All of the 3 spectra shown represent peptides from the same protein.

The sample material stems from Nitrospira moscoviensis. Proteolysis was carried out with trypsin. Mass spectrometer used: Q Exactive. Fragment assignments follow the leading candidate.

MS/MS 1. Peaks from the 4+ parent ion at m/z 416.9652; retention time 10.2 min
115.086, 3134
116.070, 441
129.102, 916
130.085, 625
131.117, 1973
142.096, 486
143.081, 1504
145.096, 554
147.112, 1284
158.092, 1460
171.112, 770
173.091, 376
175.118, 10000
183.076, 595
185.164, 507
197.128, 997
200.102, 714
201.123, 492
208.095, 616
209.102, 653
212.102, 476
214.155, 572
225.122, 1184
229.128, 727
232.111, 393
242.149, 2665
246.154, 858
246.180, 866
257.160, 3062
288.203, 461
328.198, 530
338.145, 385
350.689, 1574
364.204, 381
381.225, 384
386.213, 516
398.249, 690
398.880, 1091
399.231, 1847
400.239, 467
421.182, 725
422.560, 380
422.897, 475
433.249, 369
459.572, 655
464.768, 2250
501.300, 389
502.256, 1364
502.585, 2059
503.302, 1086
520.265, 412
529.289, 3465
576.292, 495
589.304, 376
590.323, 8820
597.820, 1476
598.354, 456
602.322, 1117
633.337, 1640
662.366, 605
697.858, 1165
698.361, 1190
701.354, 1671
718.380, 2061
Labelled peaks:
  115.086 a2
  143.081 b2
  158.092 y1-NH3
  171.112 internal AV
  175.118 y1
  200.102 internal AQ
  209.102 internal AH
  229.128 y2-NH3
  246.154 y2
  338.145 internal EAH
  386.213 y4-H2O
  398.880 y11+++
  422.560 y12+++
  422.897 y12+++ isotope
  464.768 y9++
  529.289 y10++
  589.304 y11-NH3++
  597.820 y11++
  602.322 y6
  633.337 y12++
  697.858 y13++
  698.361 y13++ isotope
Best hit: AAQEAHEAVRPTSAAR [99%]

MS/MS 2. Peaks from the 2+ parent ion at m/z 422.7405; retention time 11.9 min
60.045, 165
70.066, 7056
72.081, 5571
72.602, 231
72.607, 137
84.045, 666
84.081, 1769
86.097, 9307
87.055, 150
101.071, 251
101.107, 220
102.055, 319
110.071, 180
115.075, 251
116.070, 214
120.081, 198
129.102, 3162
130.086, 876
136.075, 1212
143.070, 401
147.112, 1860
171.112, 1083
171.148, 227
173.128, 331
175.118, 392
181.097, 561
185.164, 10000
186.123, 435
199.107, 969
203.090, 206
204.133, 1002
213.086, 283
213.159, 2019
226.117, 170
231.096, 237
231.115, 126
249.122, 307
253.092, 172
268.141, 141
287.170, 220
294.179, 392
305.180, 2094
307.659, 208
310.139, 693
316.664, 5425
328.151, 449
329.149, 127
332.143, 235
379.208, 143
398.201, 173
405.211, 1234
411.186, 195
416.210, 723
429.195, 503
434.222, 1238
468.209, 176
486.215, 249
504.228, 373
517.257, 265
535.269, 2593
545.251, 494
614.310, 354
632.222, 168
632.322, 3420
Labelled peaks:
  70.066 imm. P
  72.081 imm. V
  84.045 imm. E-H2O
  84.081 imm. K-NH3
  86.097 imm. L/I
  101.107 imm. K
  102.055 imm. E
  129.102 y1-H2O
  130.086 y1-NH3
  147.112 y1
  171.112 internal PT-CO
  181.097 internal PT-H2O
  185.164 a2
  186.123 y2-H2O
  199.107 internal PT
  204.133 y2
  213.086 internal TE-H2O
  213.159 b2
  231.096 internal TE
  268.141 y5++
  287.170 y3-H2O
  305.180 y3
  307.659 y6-H2O++
  310.139 internal PTE-H2O
  316.664 y6++
  328.151 internal PTE
  332.143 internal TET
  416.210 y4-H2O
  429.195 internal PTET
  434.222 y4
  486.215 internal PTETG
  517.257 y5-H2O
  535.269 y5
  614.310 y6-H2O
  632.322 y6
Best hit: LVPTETGK [99%]

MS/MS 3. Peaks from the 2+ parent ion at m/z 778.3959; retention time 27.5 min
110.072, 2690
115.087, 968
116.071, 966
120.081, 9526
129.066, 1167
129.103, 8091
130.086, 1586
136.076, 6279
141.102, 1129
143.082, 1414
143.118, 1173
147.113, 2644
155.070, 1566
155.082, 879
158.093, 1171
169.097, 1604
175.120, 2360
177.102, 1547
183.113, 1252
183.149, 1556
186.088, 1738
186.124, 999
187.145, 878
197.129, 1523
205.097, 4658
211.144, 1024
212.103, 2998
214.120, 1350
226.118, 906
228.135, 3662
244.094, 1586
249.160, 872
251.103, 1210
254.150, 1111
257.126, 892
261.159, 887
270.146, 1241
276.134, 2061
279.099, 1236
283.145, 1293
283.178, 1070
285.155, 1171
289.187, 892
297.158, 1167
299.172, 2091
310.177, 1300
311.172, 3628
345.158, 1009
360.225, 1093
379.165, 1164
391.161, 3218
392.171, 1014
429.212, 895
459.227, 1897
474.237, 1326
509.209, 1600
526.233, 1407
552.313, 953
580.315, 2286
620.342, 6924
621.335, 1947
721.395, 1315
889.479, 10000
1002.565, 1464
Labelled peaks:
  120.081 imm. F
  129.103 y1-H2O
  130.086 y1-NH3
  136.076 imm. Y
  147.113 y1
  177.102 a2
  205.097 b2
  244.094 internal GAD
  270.146 internal PAT
  276.134 b3
  310.177 y2
  311.172 internal PNV
  391.161 b4
  474.237 internal PNVY
  620.342 y5
  721.395 y6
  889.479 y8
  1002.565 y9
Best hit: FGADYLPATPNVYK [99%]

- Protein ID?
  DNA topoisomerase 1 (topA, A0A0K2G8P4).

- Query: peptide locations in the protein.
  FGADYLPATPNVYK (329-342), AAQEAHEAVRPTSAAR (346-361), LVPTETGK (531-538).

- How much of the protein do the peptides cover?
  They cover 38 of 780 residues (5%).